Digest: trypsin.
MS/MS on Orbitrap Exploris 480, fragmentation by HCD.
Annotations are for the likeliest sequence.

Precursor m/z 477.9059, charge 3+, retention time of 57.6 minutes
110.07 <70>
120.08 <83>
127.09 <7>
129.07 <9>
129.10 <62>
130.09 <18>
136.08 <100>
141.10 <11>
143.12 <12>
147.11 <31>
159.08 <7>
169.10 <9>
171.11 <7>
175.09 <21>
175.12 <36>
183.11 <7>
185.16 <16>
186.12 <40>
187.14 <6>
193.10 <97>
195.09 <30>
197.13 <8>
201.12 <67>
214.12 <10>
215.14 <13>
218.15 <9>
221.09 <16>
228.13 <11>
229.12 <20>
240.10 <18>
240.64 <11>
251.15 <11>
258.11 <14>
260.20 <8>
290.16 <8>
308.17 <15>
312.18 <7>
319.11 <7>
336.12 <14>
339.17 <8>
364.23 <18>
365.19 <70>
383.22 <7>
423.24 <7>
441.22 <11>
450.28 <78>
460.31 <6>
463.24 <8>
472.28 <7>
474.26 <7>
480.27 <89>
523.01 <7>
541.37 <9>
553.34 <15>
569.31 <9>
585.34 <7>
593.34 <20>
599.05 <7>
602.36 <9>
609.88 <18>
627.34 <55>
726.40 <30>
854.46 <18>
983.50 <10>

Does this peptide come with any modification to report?
The answer is no.

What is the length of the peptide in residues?
Number of residues: 12.

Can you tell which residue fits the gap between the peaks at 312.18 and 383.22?
That is a gap of 71.04, so it matches alanine (A) (residue mass 71.04).

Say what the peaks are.
y_1 (175.12); y_2 (312.18); y_3 (383.22); y_4 (480.27); y_4 2+ (240.64); y_5 (627.34); y_6 (726.40); y_7 (854.46); y_8 (983.50); b_2 (221.09); b_3 (336.12); y_4-NH3 (463.24); a_2 (193.10); internal PA-CO (141.10); internal PA (169.10); internal DI-CO (201.12); internal QV (228.13); internal DI (229.12); internal EQ-H2O (240.10); internal EQ (258.11); imm H (110.07); imm F (120.08); imm Y (136.08)

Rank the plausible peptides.
GYDIEQVFPAHR
Confidence: secure

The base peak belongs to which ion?
m/z 136.08 is identified as imm Y, representing the immonium ion of tyrosine.

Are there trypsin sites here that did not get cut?
The peptide contains none.

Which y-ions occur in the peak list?
y1, y2, y3, y4, y5, y6, y7 and y8.